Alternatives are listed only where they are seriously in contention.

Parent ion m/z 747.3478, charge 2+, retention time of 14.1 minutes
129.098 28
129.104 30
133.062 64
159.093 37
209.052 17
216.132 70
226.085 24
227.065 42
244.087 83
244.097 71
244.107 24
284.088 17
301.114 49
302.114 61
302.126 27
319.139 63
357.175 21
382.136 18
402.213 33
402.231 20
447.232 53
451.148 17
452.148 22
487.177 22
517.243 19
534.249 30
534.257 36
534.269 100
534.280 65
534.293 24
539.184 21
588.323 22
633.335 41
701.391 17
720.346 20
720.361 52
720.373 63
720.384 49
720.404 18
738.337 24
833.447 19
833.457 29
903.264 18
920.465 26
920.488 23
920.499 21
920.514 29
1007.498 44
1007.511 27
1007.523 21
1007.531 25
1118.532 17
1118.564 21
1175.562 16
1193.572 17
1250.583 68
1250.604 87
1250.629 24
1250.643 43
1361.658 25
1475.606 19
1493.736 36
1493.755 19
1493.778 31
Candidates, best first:
* DQGGESSLSVSKWN, 0.99
Modifications: none | Error: +1.1 ppm | Bonds covered: 11 of 13 | Taxon: Homo sapiens | Order not shown by the fragments: D1-Q2, G4-E5
Marked peaks:
y1 133.062
imm W 159.093
b2-H2O 226.085
b2-NH3 227.065
b2 244.097
b3-NH3 284.088
b3 301.114
y2-NH3 302.114
y2 319.139
int. SKW 402.213
y3 447.232
b5 487.177
y4-NH3 517.243
y4 534.269
y5 633.335
y6 720.373
precursor-H2O^2+ 738.337
y7 833.447
y8 920.488
y9 1007.511
y10-H2O 1118.532
b12 1175.562
y11 1193.572
y12 1250.604
b13 1361.658

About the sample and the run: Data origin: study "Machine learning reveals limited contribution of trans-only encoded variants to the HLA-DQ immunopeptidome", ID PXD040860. The sample analysed here came from Homo sapiens. The workflow contained no protease digestion step. Spectra from TripleTOF 5600.